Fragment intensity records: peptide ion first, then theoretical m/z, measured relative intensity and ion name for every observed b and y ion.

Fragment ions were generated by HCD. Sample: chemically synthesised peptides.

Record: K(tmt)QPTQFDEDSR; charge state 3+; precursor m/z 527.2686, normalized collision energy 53
175.119 | 38.99 (y1)
262.151 | 100.00 (y2)
377.178 | 7.00 (y3)
486.324 | 39.99 (b2)
506.221 | 14.00 (y4)
621.247 | 7.00 (y5)
768.316 | 6.00 (y6)
896.374 | 2.00 (y7)

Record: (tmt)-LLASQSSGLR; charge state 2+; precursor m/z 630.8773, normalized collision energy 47
175.119 | 100.00 (y1)
288.203 | 9.00 (y2)
343.254 | 100.00 (b1)
345.224 | 12.00 (y3)
432.257 | 12.00 (y4)
456.338 | 68.02 (b2)
519.289 | 11.00 (y5)
527.375 | 58.98 (b3)
614.407 | 29.00 (b4)
647.347 | 5.00 (y6)
734.379 | 10.00 (y7)
742.466 | 12.00 (b5)
805.416 | 13.00 (y8)
829.498 | 5.00 (b6)
916.530 | 3.00 (b7)
918.500 | 15.00 (y9)
973.552 | 3.00 (b8)

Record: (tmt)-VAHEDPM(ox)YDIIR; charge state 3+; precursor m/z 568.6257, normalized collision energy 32
175.119 | 10.00 (y1)
269.171 | 23.00 (b3++)
288.203 | 3.00 (y2)
329.239 | 5.00 (b1)
333.692 | 18.01 (b4++)
391.206 | 100.00 (b5++)
400.276 | 24.00 (b2)
401.287 | 14.00 (y3)
439.732 | 7.00 (b6++)
462.236 | 43.99 (y7++)
513.250 | 7.00 (b7++)
516.314 | 8.00 (y4)
519.750 | 1.00 (y8++)
537.335 | 18.99 (b3)
652.295 | 8.00 (b9++)
652.801 | 6.00 (y10++)
666.377 | 7.00 (b4)
679.377 | 21.00 (y5)
708.837 | 2.00 (b10++)
765.379 | 2.00 (b11++)
781.404 | 34.01 (b5)
826.413 | 7.00 (y6)
923.466 | 25.00 (y7)
1038.492 | 4.00 (y8)

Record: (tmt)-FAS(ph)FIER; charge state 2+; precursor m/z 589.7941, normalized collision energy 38
175.119 | 100.00 (y1)
304.162 | 13.00 (y2)
377.239 | 24.00 (b1)
417.246 | 5.00 (y3)
448.276 | 12.00 (b2)
564.314 | 13.00 (y4)
875.427 | 1.00 (b5)

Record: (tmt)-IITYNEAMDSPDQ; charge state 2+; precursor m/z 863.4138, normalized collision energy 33
147.076 | 30.00 (y1)
262.103 | 50.00 (y2)
343.254 | 37.99 (b1)
359.156 | 100.00 (y3)
446.188 | 12.00 (y4)
456.338 | 36.01 (b2)
557.386 | 54.98 (b3)
720.449 | 30.00 (b4)
834.492 | 37.01 (b5)
963.535 | 77.98 (b6)
1034.572 | 72.02 (b7)
1165.612 | 15.00 (b8)
1280.639 | 68.99 (b9)
1367.671 | 30.00 (b10)

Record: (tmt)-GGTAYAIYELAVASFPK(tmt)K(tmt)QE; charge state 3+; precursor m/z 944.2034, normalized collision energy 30
516.298 | 17.74 (b4)
544.347 | 54.84 (y5++)
617.882 | 35.47 (y6++)
661.398 | 41.93 (y7++)
679.361 | 20.96 (b5)
696.916 | 35.47 (y8++)
746.450 | 35.47 (y9++)
750.398 | 43.54 (b6)
781.969 | 17.74 (y10++)
838.511 | 22.58 (y11++)
863.482 | 93.54 (b7)
1087.688 | 100.00 (y5)
1155.588 | 33.86 (b9)
1268.672 | 14.52 (b10)
1321.788 | 32.24 (y7)
1339.710 | 19.35 (b11)
1392.825 | 37.09 (y8)
1491.894 | 17.74 (y9)

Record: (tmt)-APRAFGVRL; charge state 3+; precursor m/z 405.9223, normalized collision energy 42
132.102 | 4.00 (y1)
277.684 | 21.00 (b3++)
288.203 | 4.00 (y2)
301.207 | 100.00 (b1)
313.203 | 6.00 (b4++)
386.737 | 5.00 (b5++)
398.260 | 2.00 (b2)
415.248 | 22.00 (b6++)
444.293 | 20.00 (y4)
458.280 | 4.00 (y8++)
591.361 | 8.00 (y5)
662.398 | 9.00 (y6)
829.488 | 2.00 (b6)

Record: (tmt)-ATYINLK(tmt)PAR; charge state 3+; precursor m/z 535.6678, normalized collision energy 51
175.119 | 87.99 (y1)
246.156 | 5.00 (y2)
301.207 | 56.98 (b1)
343.209 | 48.00 (y3)
402.255 | 100.00 (b2)
565.318 | 79.00 (b3)
678.402 | 30.00 (b4)
700.467 | 4.00 (y4)
792.445 | 32.01 (b5)
813.551 | 3.00 (y5)
905.529 | 4.00 (b6)
927.594 | 9.00 (y6)

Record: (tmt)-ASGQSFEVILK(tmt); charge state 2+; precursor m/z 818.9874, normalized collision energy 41
301.207 | 43.99 (b1)
376.276 | 66.99 (y1)
388.239 | 27.00 (b2)
445.261 | 21.00 (b3)
489.360 | 50.00 (y2)
573.319 | 42.99 (b4)
602.444 | 31.01 (y3)
660.351 | 42.99 (b5)
701.512 | 17.00 (y4)
807.420 | 28.00 (b6)
830.555 | 8.00 (y5)
936.462 | 100.00 (b7)
977.623 | 5.00 (y6)
1035.531 | 41.99 (b8)
1064.655 | 5.00 (y7)
1148.615 | 16.00 (b9)
1249.735 | 2.00 (y9)
1261.699 | 3.00 (b10)
1336.767 | 2.00 (y10)

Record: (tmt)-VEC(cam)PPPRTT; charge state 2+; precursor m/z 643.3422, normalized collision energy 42
120.066 | 2.00 (y1)
221.113 | 2.00 (y2)
329.239 | 23.00 (b1)
377.214 | 1.00 (y3)
458.281 | 42.99 (b2)
474.267 | 5.00 (y4)
533.289 | 9.00 (b7++)
571.320 | 11.00 (y5)
583.813 | 3.00 (b8++)
618.312 | 100.00 (b3)
668.373 | 34.01 (y6)
715.365 | 7.00 (b4)
828.403 | 21.00 (y7)
909.470 | 2.00 (b6)
957.446 | 17.00 (y8)

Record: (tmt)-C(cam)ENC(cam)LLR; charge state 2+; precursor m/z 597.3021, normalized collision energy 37
175.119 | 100.00 (y1)
288.203 | 6.00 (y2)
390.201 | 11.00 (b1)
401.287 | 5.00 (y3)
519.243 | 9.00 (b2)
633.286 | 22.00 (b3)
675.361 | 20.00 (y5)
793.317 | 49.00 (b4)
804.403 | 10.00 (y6)
906.401 | 43.99 (b5)
1019.485 | 25.00 (b6)

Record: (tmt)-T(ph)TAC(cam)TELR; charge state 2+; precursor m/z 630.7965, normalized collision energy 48
175.119 | 100.00 (y1)
288.203 | 39.99 (y2)
411.184 | 3.00 (b1)
417.246 | 7.00 (y3)
512.232 | 4.00 (b2)
518.293 | 7.00 (y4)
583.269 | 5.00 (b3)
678.324 | 10.00 (y5)
749.361 | 10.00 (y6)
850.409 | 11.00 (y7)